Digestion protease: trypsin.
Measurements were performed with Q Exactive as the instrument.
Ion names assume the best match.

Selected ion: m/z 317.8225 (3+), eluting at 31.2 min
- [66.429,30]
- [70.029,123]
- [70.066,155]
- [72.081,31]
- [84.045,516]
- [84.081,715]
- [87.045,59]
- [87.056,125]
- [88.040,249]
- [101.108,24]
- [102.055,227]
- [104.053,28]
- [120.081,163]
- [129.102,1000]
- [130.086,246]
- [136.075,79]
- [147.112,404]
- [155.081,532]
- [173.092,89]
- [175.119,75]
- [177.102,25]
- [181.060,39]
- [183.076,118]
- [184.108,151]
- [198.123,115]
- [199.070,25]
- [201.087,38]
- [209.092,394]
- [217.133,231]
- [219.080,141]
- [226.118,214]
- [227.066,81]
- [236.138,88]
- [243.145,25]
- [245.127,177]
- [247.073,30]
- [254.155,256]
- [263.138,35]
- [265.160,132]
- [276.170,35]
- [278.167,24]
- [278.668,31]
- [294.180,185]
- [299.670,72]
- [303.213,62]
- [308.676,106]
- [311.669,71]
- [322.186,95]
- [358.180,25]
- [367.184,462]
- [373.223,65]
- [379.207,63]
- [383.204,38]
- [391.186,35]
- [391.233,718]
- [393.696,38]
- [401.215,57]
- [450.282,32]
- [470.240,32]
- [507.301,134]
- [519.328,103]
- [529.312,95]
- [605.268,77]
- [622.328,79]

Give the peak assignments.
147.11 [y1] | 303.21 [y2] | 450.28 [y3] | 507.30 [y4] | 254.16 [y4++] | 622.33 [y5] | 311.67 [y5++] | 201.09 [b2] | 129.10 [y1-H2O] | 130.09 [y1-NH3] | 217.13 [y3-NH3++] | 367.18 [y6-H2O++] | 183.08 [b2-H2O] | 102.06 [a1] | 173.09 [a2] | 84.05 [Imm-E-H2O] | 84.08 [Imm-K-NH3] | 88.04 [Imm-D] | 101.11 [Imm-K] | 120.08 [Imm-F]

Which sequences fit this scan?
#1 EAEDGFRK [very high, 99%]